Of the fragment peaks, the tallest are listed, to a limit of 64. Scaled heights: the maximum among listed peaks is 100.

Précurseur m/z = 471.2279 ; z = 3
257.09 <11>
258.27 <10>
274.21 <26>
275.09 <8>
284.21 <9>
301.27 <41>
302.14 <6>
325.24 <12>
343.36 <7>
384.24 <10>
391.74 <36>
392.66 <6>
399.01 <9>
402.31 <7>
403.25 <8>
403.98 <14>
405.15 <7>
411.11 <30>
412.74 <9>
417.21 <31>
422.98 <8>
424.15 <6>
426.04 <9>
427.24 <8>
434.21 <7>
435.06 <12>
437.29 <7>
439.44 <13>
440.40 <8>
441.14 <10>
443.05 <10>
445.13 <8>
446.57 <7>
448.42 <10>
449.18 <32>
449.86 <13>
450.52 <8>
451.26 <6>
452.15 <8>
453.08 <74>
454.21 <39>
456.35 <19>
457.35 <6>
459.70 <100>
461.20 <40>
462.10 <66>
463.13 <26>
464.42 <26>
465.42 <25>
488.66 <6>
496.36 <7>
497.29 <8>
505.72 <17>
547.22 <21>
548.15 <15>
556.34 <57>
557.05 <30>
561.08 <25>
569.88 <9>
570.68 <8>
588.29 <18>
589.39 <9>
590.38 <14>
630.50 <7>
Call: KQC[Carbamidomethyl]ALAALS[Phospho]DVR
Match confidence: 35%
Runners-up: EATDRRLS[Phospho]EVR, 20%
Neutral mass: 1410.662 Da
Assignments under the best match:
y4 556.34
b5++ 301.27
b3 417.21
y2 274.21

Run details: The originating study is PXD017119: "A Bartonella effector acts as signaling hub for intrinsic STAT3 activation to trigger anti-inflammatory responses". Biological source: Mus musculus. Conditions of this sample: strain: JAWS II; extract: TiO2 phosphopeptide enrichment. Mass spectrometer: LTQ Orbitrap Elite. Fragment tolerance: 0.5 m/z.